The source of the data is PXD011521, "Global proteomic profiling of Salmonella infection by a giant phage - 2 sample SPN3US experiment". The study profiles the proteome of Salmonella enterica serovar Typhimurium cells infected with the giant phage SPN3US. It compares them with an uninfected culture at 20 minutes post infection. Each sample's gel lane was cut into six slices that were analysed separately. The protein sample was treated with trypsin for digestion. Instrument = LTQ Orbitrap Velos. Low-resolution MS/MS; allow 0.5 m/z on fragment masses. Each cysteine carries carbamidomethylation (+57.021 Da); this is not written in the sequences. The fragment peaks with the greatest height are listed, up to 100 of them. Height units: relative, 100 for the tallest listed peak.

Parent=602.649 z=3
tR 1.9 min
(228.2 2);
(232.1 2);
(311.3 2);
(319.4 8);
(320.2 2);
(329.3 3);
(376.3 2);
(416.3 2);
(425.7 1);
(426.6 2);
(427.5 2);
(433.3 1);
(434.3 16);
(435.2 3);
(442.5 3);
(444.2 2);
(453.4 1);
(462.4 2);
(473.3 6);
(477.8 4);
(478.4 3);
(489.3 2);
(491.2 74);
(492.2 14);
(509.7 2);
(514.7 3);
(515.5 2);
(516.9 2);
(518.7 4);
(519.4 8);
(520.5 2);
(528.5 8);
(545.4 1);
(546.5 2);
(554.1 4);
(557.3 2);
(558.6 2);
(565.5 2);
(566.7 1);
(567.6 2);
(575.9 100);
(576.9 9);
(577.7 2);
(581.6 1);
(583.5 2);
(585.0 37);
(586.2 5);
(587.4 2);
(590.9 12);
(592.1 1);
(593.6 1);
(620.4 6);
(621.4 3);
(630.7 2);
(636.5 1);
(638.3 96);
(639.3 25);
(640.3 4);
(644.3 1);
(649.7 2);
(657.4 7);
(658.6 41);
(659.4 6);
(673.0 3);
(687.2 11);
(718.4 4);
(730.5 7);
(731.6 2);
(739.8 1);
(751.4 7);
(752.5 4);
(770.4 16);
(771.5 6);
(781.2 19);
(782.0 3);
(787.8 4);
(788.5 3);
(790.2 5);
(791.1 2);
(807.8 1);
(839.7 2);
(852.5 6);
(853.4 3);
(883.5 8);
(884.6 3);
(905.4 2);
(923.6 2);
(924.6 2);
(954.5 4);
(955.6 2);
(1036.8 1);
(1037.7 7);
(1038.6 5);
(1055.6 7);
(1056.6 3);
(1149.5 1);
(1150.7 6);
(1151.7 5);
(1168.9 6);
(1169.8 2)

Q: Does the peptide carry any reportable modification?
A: No, none.

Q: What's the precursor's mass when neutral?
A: 1804.925 Da, the result of (m/z minus 1.00728) times 3.

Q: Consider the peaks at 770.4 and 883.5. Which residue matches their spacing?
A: Measured gap 113.1 versus residue mass 113.1: a match to leucine or isoleucine (L/I).

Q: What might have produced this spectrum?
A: AGVTDAAALLATLFGDSGR [0.99]

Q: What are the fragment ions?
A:
y2	232.1
y4	434.3
y4 M+1	435.2
b5	444.2
y9^2	462.4
y5-H2O	473.3
b11^2	477.8
y5	491.2
y5 M+1	492.2
b13^2	585.0
b7	586.2
b7 M+1	587.4
y6-H2O	620.4
y6	638.3
b8	657.4
b14^2	658.6
b15^2	687.2
y7	751.4
b9	770.4
b9 M+1	771.5
y16-H2O^2	781.2
y8	852.5
y8 M+1	853.4
b10	883.5
b10 M+1	884.6
y9	923.6
y9 M+1	924.6
b11	954.5
b11 M+1	955.6
b12	1055.6
b12 M+1	1056.6

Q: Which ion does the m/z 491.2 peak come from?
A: m/z 491.2 is assigned as y5, that is, the last 5 residues (GDSGR), charge 1+.

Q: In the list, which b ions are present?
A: b5, b7, b8, b9, b10, b11, b12, b13, b14 and b15.

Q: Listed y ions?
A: y2, y4, y5, y6, y7, y8 and y9.